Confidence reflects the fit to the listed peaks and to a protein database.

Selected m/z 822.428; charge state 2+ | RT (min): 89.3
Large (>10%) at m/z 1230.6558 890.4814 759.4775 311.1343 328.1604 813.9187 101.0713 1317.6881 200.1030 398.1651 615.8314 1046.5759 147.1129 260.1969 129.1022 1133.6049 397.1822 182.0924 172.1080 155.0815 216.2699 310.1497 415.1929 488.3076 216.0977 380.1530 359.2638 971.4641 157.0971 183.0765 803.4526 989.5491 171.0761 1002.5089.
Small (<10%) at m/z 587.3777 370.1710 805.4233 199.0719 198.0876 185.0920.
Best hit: QSNNEANLREEVLK
Confidence: 20%
Other possibilities: GVVTN(+0.98)GLDLSPADEKK (confidence 15%)
Interpreted peaks for the leading candidate:
a1	101.0713
y1-H2O	129.1022
y1	147.1129
b2-H2O	198.0876
b2-NH3	199.0719
b2	216.0977
y2	260.1969
y3	359.2638
internal-REE-H2O	397.1822
internal-REE	415.1929
y4	488.3076

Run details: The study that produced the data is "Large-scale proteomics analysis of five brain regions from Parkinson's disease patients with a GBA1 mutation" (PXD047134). The sample was sourced from Homo sapiens. Sample conditions: material: brain tissue; clinical group: idiopathic Parkinson's disease. The proteins had been digested by trypsin. Measured on Q Exactive HF (HCD).